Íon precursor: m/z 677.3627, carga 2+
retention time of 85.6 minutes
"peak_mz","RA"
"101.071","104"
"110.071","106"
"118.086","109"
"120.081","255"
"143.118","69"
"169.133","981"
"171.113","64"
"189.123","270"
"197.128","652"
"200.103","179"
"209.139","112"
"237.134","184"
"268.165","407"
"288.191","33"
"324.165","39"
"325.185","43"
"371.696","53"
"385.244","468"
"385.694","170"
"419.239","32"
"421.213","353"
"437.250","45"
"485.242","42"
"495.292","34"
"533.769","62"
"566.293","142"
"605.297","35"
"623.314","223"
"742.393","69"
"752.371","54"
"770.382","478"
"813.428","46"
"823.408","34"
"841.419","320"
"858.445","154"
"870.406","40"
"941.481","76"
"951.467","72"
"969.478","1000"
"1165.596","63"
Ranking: {"HVSLEGFAQPVAV": 0.99}
Theoretical neutral mass: 1352.7089 Da
Intensity explained: 95%
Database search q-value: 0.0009
Cleavage: one end was not made by the enzyme
Order not shown by the fragments: H1-V2
Peak labels:
* 118.09 = y1 +V
* 189.12 = y2 +A
* 288.19 = y3 +V
* 385.24 = y4 +P
* 237.13 = b2 +HV
* 324.17 = b3 +S
* 437.25 = b4 +L
* 566.29 = b5 +E
* 623.31 = b6 +G
* 770.38 = b7 +F
* 385.69 = b7^2+
* 841.42 = b8 +A
* 421.21 = b8^2+
* 969.48 = b9 +Q
* 485.24 = b9^2+
* 533.77 = b10^2+ +P
* 1165.60 = b11 +V
* 171.11 = y2-18
* 419.24 = b4-18
* 605.30 = b6-18
* 752.37 = b7-18
* 823.41 = b8-18
* 951.47 = b9-18
* 209.14 = a2
* 813.43 = a8
* 941.48 = a9
* 169.13 = int(PV-28)
* 197.13 = int(PV)
* 200.10 = int(AQ)
* 268.17 = int(PVA)
* 325.19 = int(QPV)
* 101.07 = imm Q
* 110.07 = imm H
* 120.08 = imm F

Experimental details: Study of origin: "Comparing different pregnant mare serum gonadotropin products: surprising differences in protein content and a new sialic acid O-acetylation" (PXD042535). The sample was sourced from Equus caballus. The study compares the protein composition and the site-specific N-glycosylation of four commercial pregnant mare serum gonadotropin (equine chorionic gonadotropin) products by proteomics. Each product is one run, analysed for protein identification and glycopeptides. The sample: material: pregnant mare serum gonadotropin product; product: company D. The enzyme used for digestion was trypsin. The mass spectrometer used for acquisition was Q Exactive.